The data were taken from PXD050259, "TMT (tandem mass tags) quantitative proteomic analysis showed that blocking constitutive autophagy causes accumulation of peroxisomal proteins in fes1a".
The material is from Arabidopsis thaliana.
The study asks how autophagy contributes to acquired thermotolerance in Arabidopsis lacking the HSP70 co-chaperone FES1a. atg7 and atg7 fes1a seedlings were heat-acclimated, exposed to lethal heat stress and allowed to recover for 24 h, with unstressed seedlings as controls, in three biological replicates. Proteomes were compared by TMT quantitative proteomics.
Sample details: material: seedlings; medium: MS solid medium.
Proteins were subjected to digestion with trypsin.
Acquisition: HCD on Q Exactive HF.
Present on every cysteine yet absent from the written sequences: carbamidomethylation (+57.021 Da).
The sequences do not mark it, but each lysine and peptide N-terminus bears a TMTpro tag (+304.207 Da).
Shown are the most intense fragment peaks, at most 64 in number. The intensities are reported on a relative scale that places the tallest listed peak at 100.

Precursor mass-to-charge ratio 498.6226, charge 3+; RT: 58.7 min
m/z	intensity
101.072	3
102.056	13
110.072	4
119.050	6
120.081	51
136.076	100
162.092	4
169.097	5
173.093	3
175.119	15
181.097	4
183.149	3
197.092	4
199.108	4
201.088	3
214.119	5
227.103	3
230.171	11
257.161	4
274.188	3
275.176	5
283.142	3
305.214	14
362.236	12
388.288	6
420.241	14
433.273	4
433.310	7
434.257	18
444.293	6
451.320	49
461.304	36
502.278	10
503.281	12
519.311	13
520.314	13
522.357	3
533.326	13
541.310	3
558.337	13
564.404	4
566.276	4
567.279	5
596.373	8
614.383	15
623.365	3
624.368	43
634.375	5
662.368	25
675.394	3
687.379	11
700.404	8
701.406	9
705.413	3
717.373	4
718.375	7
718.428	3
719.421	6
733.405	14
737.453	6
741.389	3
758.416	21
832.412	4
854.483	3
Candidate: EVEAFYK
Conf.: 99%
Also possible: n/a
Modifications: only the fixed ones
Chemical formula: C58[13C]14H110N10[15N]4O19
Error: +2.5 ppm
Intensity explained: 48%
Stretches of unproven order: none
Assigned peaks:
101.072	3	?
102.056	13	imm E
110.072	4	?
119.050	6	?
120.081	51	imm F
136.076	100	imm Y
162.092	4	?
169.097	5	?
173.093	3	int(EA-28)
175.119	15	?
181.097	4	?
183.149	3	?
197.092	4	?
199.108	4	?
201.088	3	int(EA)
214.119	5	?
227.103	3	?
230.171	11	?
257.161	4	?
274.188	3	?
275.176	5	?
283.142	3	?
305.214	14	intact tag
362.236	12	?
388.288	6	?
420.241	14	?
433.273	4	?
433.310	7	y1-18
434.257	18	b1
444.293	6	?
451.320	49	y1
461.304	36	?
502.278	10	?
503.281	12	?
519.311	13	?
520.314	13	?
522.357	3	?
533.326	13	b2
541.310	3	?
558.337	13	?
564.404	4	?
566.276	4	?
567.279	5	?
596.373	8	y2-18
614.383	15	y2
623.365	3	?
624.368	43	?
634.375	5	a3
662.368	25	b3
675.394	3	?
687.379	11	?
700.404	8	?
701.406	9	?
705.413	3	a4
717.373	4	?
718.375	7	?
718.428	3	?
719.421	6	?
733.405	14	b4
737.453	6	?
741.389	3	?
758.416	21	?
832.412	4	?
854.483	3	?